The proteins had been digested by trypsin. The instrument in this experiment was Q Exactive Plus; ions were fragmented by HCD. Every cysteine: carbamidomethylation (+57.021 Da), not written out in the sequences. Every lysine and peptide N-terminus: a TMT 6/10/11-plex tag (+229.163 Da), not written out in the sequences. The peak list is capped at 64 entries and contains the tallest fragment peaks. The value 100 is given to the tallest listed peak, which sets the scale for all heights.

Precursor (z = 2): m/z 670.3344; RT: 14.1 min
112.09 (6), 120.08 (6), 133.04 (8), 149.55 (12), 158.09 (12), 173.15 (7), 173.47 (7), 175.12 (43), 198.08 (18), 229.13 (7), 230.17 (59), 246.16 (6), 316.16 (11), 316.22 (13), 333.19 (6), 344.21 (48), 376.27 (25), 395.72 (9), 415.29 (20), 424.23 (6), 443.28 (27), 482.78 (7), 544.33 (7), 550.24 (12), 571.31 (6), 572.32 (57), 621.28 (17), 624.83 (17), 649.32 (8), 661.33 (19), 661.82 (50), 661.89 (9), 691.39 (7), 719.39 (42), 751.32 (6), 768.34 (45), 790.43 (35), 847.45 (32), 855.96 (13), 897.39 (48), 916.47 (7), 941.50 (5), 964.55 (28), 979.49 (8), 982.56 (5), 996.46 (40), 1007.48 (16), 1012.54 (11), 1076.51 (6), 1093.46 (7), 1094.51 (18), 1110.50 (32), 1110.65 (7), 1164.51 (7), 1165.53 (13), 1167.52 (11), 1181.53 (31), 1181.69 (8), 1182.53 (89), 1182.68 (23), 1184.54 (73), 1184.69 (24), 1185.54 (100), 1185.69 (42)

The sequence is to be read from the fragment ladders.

Taking the precursor at m/z 670.3344 with its charge of 2+, we get a neutral mass of 1338.654 Da.

Start at 19.018 (water plus a proton) and follow the y series from the C-terminus:
y1 175.12: +156.10 = R
y2 246.16: +71.04 = A
y3 333.19: +87.03 = S
y5 550.24: +217.05 = a gap that may be C(+57.02) + G (this step gives no order)
y6 621.28: +71.04 = A
y7 768.34: +147.06 = F
y8 897.39: +129.05 = E
y9 996.46: +99.07 = V
Last y ion to whole peptide (MH+): 343.20 = N with the terminal +229.16

b series, N-terminal residue first, counted from a proton (1.007):
b1 344.21: +343.20 = N with the terminal +229.16
b2 443.28: +99.07 = V
b3 572.32: +129.04 = E
b4 719.39: +147.07 = F
b5 790.43: +71.04 = A
b6 847.45: +57.02 = G
b7 1007.48: +160.03 = C(+57.02)
b8 1094.51: +87.03 = S
From the last b ion up to MH+ less water: 227.14 = a gap that may be A + R, or L/I + N, or Q + V (this step gives no order)

For the matched peptide, NVEFAGCSAR, the calculated mass is 1338.655 Da.

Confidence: 0.99
Peak assignments: tag ion at 230.17 | b3 at 572.32 | precursor-NH3++ at 661.82 | b1 at 344.21 | y8 at 897.39 | y7 at 768.34 | y1 at 175.12 | b4 at 719.39 | y9 at 996.46 | b5 at 790.43 | b6 at 847.45 | b2 at 443.28 | a2 at 415.29 | precursor-H2O++ at 661.33 | b8 at 1094.51 | y6 at 621.28 | b7 at 1007.48 | a1 at 316.22 | y1-NH3 at 158.09 | y5 at 550.24 | y3-NH3 at 316.16 | a7 at 979.49 | immonium C(cam) at 133.04 | y2-NH3 at 229.13 | a4 at 691.39 | a3 at 544.33 | immonium R-NH3 at 112.09 | b8-H2O at 1076.51 | y3 at 333.19 | y2 at 246.16 | y7-NH3 at 751.32 | immonium F at 120.08